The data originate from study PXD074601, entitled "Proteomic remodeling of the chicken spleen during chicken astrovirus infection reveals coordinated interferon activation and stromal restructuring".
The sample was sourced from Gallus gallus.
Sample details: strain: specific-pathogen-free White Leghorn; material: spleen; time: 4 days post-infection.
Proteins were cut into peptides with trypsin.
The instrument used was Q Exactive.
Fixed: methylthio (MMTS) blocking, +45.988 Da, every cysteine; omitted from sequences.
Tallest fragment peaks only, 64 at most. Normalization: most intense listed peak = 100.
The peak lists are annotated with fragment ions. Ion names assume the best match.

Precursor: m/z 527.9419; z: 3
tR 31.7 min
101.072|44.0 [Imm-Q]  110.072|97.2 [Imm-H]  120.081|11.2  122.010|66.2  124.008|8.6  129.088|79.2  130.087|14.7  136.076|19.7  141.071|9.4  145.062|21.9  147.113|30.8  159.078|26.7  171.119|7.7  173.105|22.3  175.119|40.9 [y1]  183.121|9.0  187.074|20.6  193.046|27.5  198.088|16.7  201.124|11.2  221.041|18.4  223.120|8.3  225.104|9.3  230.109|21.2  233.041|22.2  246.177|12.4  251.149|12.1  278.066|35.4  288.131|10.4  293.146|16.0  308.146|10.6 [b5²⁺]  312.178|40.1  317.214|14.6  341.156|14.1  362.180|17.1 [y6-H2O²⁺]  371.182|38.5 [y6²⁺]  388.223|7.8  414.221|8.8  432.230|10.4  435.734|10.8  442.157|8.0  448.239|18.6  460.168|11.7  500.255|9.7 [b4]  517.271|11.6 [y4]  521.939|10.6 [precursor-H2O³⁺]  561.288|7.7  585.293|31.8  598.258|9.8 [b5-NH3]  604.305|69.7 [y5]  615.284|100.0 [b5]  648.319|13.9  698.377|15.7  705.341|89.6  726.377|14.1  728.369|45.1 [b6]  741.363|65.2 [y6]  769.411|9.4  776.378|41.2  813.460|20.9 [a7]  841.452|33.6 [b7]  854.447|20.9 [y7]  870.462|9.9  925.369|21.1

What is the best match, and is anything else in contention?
{"RTQNDIIHSENVR": "very strong"}

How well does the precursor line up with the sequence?
The calculated value is m/z 527.9412, and the resulting error is +1.2 ppm.